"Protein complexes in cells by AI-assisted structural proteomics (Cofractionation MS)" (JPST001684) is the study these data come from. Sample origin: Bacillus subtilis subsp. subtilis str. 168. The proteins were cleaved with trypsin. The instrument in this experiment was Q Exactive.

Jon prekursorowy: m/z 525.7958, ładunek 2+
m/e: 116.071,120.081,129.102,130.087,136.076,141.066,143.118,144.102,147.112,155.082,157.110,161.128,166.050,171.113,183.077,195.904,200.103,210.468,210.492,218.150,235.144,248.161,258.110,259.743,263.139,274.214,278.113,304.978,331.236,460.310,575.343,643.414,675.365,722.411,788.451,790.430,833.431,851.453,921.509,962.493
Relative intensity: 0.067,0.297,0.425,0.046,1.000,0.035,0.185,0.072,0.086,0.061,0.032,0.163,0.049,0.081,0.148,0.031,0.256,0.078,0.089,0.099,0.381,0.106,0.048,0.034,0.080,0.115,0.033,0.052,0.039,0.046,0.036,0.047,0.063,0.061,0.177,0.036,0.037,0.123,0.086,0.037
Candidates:
* YVLSE(me)NIAK (prob. 85%)
Chemical formula: C48H79N11O15 | Calculated monoisotopic mass: 1049.5757 Da | Precursor error: +1.3 ppm | Backbone bonds with an ion: 5 of 8 | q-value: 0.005 | Protein's organism: Bacillus subtilis | Observed mass: 1049.577 Da
Peaks accounted for: 129.102: y1-H2O, 130.087: y1-NH3, 136.076: imm Y, 147.112: y1, 218.150: y2, 235.144: a2, 258.110: int E(me)N, 263.139: b2, 331.236: y3, 675.365: y6, 788.451: y7, 833.431: b7